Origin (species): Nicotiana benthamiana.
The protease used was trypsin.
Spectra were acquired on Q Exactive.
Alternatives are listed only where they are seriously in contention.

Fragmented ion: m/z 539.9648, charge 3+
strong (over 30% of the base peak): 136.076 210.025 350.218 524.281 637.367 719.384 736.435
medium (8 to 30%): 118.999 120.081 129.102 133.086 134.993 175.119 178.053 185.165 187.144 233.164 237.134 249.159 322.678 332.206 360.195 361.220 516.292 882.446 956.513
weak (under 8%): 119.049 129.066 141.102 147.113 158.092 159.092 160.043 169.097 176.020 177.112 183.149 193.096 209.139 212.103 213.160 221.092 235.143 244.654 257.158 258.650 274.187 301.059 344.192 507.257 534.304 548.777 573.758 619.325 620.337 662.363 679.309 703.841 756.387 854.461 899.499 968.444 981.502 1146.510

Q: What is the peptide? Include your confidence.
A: HVIPSQGYVIYSVR [99%]

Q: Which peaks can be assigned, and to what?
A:
m/z 136.08: Y immonium
m/z 158.09: y1-NH3
m/z 175.12: y1
m/z 185.17: int(VI-CO)
m/z 193.10: int(GY-CO)
m/z 209.14: a2
m/z 213.16: int(VI)
m/z 221.09: int(GY)
m/z 237.13: b2
m/z 257.16: y2-NH3
m/z 258.65: b5-H2O 2+
m/z 274.19: y2
m/z 322.68: b6-H2O 2+
m/z 332.21: b3-H2O
m/z 344.19: y3-NH3
m/z 350.22: b3
m/z 360.20: b7 2+
m/z 361.22: y3
m/z 507.26: y4-NH3
m/z 516.29: b5-H2O
m/z 524.28: y4
m/z 534.30: b5
m/z 620.34: y5-NH3
m/z 637.37: y5
m/z 662.36: b6
m/z 719.38: b7
m/z 736.44: y6
m/z 882.45: b8
m/z 899.50: y7
m/z 956.51: y8

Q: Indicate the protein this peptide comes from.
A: Ribonuclease Z, chloroplastic (LOC104210754, A0A1U7UZ54, Nicotiana sylvestris), residues 209 to 222; number of other genes with the same peptide: 1.

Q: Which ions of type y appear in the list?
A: y1, y2, y3, y4, y5, y6, y7 and y8.

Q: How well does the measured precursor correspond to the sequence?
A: The calculated m/z comes out at 539.9631, for an error of +3.1 ppm.